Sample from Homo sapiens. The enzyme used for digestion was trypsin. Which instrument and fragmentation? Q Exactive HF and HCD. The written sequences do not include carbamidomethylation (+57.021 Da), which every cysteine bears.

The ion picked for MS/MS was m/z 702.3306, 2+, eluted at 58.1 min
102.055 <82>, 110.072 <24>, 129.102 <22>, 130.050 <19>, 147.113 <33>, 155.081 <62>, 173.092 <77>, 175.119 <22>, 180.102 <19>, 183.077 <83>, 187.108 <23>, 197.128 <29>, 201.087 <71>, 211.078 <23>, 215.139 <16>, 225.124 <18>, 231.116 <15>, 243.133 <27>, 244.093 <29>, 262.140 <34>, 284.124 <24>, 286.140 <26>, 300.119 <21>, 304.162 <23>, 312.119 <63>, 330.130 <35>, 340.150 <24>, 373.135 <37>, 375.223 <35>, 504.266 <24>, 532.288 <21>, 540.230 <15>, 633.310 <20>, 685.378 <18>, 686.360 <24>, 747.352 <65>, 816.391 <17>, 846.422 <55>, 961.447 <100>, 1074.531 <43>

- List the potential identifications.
  EAELDVNEELDK
Conf.: confident, 99%
Other contenders: none

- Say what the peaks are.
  {"102.055": "a1", "129.102": "y1-H2O", "147.113": "y1", "173.092": "a2", "183.077": "b2-H2O", "201.087": "b2", "215.139": "int(EL-CO)", "225.124": "int(EL-H2O)", "243.133": "int(EL)", "244.093": "int(NE)", "262.140": "y2", "312.119": "b3-H2O", "330.130": "b3", "373.135": "int(NEE)", "375.223": "y3", "504.266": "y4", "540.230": "b5-H2O", "633.310": "y5", "747.352": "y6", "846.422": "y7", "961.447": "y8", "1074.531": "y9"}

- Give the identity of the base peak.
  That's y8 at m/z 961.447, in other words the last 8 residues (DVNEELDK), charge 1+.